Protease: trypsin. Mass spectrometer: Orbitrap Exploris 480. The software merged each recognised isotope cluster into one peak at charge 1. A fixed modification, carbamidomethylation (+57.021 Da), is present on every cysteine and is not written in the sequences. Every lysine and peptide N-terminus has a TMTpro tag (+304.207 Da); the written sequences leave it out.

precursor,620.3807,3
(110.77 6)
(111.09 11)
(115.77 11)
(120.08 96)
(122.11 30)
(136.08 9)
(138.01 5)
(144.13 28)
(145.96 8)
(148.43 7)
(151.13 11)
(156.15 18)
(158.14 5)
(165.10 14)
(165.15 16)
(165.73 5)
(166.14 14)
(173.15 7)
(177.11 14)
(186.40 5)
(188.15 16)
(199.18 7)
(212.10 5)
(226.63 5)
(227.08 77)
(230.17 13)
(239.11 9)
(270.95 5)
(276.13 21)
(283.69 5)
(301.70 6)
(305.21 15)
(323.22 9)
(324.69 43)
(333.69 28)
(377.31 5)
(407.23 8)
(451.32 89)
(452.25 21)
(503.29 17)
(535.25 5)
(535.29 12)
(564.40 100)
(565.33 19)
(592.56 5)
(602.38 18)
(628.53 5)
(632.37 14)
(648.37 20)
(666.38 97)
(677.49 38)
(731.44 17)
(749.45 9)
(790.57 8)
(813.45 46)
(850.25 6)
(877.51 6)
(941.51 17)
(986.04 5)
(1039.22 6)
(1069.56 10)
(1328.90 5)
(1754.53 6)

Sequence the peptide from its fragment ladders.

The precursor, m/z 620.3807 with charge state 3+, has neutral mass 1858.120 Da.

y ladder (C-terminus first), start = water + proton (19.018):
y1 451.32: +432.30 = K(+304.21)
y2 564.40: +113.08 = L/I
y3 677.49: +113.09 = L/I
y4 790.57: +113.08 = L/I
Step from the final y ion to the whole peptide (MH+): 1068.56 = a stretch of undetermined residues

b-ion series, N-terminus onward, starting at 1.007 (a proton):
b1 452.25: +451.24 = M(+15.99) with the terminal +304.21
b2 565.33: +113.08 = L/I
b3 666.38: +101.05 = T
b4 813.45: +147.07 = F
b5 941.51: +128.06 = Q
b6 1069.56: +128.05 = Q

Spectrum assigned to M(ox)LTFQQLILK (calc. 1858.125 Da). The masses do not tell L from I, so that choice is not read from the ladders.

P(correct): 0.99
Explained peaks: 564.40 -> y2 | 666.38 -> b3 | 120.08 -> imm F | 451.32 -> y1 | 813.45 -> b4 | 677.49 -> y3 | 276.13 -> int. FQ | 452.25 -> b1 | 648.37 -> b3-H2O | 565.33 -> b2 | 602.38 -> b3-CH4SO | 941.51 -> b5 | 305.21 -> intact tag | 1069.56 -> b6 | 749.45 -> b4-CH4SO | 790.57 -> y4 | 877.51 -> b5-CH4SO